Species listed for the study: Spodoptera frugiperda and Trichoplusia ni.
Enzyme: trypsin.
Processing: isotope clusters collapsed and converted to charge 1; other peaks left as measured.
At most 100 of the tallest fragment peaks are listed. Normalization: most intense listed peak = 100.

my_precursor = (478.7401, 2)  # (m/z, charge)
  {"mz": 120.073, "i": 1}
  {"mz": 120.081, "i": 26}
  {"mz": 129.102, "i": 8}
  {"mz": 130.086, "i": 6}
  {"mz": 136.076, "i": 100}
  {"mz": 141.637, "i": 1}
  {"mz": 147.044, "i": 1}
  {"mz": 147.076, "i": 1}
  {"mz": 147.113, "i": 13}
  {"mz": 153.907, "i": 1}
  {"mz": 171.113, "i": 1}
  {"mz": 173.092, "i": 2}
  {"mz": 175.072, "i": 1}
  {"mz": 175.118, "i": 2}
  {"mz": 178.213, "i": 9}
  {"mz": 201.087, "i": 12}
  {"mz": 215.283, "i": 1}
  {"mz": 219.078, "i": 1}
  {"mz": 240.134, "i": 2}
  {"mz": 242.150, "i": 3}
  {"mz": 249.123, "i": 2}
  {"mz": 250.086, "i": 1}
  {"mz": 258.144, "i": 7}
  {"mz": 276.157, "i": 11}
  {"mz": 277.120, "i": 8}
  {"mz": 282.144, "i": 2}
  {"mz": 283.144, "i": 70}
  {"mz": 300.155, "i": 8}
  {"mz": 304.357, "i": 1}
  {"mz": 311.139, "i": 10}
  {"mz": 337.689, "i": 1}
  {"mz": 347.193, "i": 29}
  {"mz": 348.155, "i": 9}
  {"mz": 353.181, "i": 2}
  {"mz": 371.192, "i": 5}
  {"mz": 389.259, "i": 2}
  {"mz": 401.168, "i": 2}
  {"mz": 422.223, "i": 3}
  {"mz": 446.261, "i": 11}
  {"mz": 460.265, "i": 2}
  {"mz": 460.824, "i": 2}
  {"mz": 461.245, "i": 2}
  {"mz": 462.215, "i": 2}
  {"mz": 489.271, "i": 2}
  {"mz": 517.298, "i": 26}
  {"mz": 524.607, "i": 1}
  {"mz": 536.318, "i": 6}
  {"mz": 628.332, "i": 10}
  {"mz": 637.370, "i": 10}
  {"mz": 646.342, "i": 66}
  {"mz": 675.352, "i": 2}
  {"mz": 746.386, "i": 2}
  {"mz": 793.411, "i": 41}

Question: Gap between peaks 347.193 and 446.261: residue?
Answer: The spacing of 99.068 matches valine (V), whose residue mass is 99.068.

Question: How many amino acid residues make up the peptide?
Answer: Number of residues: 8.

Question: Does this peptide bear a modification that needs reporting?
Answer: No reportable modification.

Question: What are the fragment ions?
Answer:
147.11	y1
276.16	y2
347.19	y3
446.26	y4
517.30	y5
646.34	y6
793.41	y7
311.14	b2
129.10	y1-H2O
130.09	y1-NH3
258.14	y2-H2O
628.33	y6-H2O
283.14	a2
171.11	int. AV
173.09	int. EA-CO
201.09	int. EA
242.15	int. AVA
249.12	int. FE-CO
277.12	int. FE
282.14	int. EAV-H2O
300.16	int. EAV
348.16	int. FEA
371.19	int. EAVA
120.08	F immonium
136.08	Y immonium

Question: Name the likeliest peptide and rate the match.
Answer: YFEAVAEK
Estimated confidence: 99%

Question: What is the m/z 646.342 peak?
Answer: m/z 646.342 is y6: the last 6 residues (EAVAEK), charge 1+.

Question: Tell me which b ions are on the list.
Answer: b2.

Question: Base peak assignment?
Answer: The peak at m/z 136.076 is assigned to Y immonium, which represents the immonium ion of tyrosine.